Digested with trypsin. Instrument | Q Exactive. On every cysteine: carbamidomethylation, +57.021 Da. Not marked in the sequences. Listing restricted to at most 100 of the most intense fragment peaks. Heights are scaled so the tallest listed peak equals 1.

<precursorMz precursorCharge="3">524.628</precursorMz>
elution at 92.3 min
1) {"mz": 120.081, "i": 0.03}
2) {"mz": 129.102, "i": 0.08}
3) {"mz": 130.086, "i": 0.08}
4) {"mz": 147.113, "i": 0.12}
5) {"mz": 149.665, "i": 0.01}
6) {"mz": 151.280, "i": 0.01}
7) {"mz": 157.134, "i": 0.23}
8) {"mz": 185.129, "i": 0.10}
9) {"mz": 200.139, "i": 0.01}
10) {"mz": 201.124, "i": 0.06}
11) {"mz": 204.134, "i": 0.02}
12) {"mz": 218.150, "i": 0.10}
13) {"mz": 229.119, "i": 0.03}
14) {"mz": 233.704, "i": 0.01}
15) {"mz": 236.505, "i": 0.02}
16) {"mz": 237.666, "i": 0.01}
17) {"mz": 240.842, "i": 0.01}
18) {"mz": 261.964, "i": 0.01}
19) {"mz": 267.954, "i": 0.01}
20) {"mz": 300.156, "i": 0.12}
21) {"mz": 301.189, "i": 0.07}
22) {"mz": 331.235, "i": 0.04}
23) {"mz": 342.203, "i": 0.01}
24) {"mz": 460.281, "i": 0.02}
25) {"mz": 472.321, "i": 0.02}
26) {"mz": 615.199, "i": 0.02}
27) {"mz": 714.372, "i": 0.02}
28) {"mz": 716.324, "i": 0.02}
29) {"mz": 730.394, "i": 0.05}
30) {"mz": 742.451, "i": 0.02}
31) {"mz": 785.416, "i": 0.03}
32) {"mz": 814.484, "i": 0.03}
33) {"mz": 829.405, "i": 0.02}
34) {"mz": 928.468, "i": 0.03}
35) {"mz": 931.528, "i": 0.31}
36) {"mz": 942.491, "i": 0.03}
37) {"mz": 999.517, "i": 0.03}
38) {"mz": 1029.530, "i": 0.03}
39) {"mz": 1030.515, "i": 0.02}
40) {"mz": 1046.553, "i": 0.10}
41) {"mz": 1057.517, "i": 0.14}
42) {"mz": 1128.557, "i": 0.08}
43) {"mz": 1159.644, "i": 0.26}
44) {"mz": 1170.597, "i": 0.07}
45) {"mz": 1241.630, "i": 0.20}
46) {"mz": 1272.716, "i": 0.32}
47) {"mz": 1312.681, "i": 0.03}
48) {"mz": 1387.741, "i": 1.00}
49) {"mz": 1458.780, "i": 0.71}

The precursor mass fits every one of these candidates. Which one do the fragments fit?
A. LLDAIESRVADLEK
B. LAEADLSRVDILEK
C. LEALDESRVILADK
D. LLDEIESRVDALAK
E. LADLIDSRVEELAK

Choose E, LADLIDSRVEELAK. How many b and y ions does each candidate match? 5 for A, 4 for B, 2 for C, 7 for D and 12 for E.

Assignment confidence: 0.99
Marked peaks: y12 at 1387.741, y13 at 1458.780, y11 at 1272.716, y8 at 931.528, a2 at 157.134, b11 at 1241.630, b3 at 300.156, y1 at 147.113, y9 at 1046.553, y2 at 218.150, b2 at 185.129, y1-H2O at 129.102, y1-NH3 at 130.086, y2-NH3 at 201.124, y3 at 331.235, int. DL at 229.119, y9-NH3 at 1029.530, y4 at 460.281, y2-H2O at 200.139, int. DLI at 342.203